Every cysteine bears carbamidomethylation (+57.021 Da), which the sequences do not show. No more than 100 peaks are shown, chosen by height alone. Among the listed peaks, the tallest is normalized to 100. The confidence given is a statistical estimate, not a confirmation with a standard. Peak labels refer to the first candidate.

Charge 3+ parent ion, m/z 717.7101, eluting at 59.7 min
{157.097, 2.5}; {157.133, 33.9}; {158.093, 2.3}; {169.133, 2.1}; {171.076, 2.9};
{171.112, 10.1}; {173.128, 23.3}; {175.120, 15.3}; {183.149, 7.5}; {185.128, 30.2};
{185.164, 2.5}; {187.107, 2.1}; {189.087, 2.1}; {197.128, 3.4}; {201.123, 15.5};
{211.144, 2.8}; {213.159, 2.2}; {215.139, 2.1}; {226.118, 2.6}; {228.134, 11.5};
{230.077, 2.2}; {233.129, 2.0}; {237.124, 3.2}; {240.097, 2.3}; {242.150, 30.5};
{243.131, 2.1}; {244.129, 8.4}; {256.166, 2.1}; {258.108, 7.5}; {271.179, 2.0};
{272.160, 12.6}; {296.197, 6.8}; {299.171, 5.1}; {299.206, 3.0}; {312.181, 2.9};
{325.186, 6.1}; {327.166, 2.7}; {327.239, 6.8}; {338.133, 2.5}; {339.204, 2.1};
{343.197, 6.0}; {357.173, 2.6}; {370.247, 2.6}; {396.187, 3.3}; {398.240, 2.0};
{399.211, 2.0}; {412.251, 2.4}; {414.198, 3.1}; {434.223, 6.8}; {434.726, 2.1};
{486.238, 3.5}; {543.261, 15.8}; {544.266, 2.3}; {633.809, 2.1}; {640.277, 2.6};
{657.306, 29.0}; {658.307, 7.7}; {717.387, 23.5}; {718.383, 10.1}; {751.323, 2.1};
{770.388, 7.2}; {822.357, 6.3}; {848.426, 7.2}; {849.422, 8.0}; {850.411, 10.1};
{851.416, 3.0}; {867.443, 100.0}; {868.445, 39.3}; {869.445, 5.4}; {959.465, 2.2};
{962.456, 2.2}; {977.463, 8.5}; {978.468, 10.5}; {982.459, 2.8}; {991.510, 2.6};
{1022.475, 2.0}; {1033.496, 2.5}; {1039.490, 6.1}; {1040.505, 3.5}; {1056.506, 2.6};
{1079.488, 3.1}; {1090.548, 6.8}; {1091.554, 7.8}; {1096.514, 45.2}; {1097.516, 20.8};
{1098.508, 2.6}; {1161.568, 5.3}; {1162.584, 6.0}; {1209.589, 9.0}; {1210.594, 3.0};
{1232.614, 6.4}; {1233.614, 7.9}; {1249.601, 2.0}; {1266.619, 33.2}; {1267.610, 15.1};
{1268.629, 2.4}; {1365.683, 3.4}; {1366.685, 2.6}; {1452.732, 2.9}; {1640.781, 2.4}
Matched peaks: int. GV = 157.097; a(2) = 157.133; y(1)-17 = 158.093; int. ST-18 = 171.076; int. LG = 171.112; y(1) = 175.120; int. PI-28 = 183.149; b(2) = 185.128; int. VS = 187.107; int. ST = 189.087; int. PI = 211.144; int. GVS-18 = 226.118; int. IN = 228.134; int. GGD = 230.077; b(3) = 242.150; int. GVS = 244.129; y(2) = 312.181; int. PIN = 325.186; y(3) = 399.211; b(5) = 412.251; y(8)^2 = 434.223; y(8)^2 M+1 = 434.726; y(4) = 486.238; y(5) = 543.261; y(5) M+1 = 544.266; y(13)^2 = 633.809; y(6)-17 = 640.277; y(6) = 657.306; y(6) M+1 = 658.307; y(7) = 770.388; y(8)-18 = 849.422; y(8)-17 = 850.411; y(8)-17 M+1 = 851.416; y(8) = 867.443; y(8) M+1 = 868.445; y(8) M+2 = 869.445; y(9) = 982.459; y(10)-17 = 1022.475; y(10) = 1039.490; y(11)-17 = 1079.488; y(11) = 1096.514; y(11) M+1 = 1097.516; y(12) = 1209.589; y(12) M+1 = 1210.594; y(13)-17 = 1249.601; y(13) = 1266.619; y(14) = 1365.683; y(14) M+1 = 1366.685; y(15) = 1452.732; y(17) = 1640.781
Suggested sequence: ALGIGVSTSVGIGGDPINGSSHR
Assignment confidence: 99%
PTMs: none
Formula: C90H151N29O32
Precursor mass error: +0.2 ppm
Explained intensity: 67%
Bond coverage: 19 of 22
Measured neutral mass: 2150.108 Da
Order taken from the database: A1-L2, I4-G5, S7-T8
Probable second peptide in the scan: SIAALEEVMRADK (2+, m/z 716.88): b(2) = 201.123; b(3) = 272.160; b(4) = 343.197; y(7) = 848.426; y(9) = 1090.548

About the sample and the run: Organism: Hyphomicrobium sp. MC8b. Recorded for this sample: strain: MC8b; material: cells; medium: mineral minimal medium; time: exponential phase; genome: PRJEB40967. The peptides come from proteins digested with trypsin. MS used: Q Exactive HF.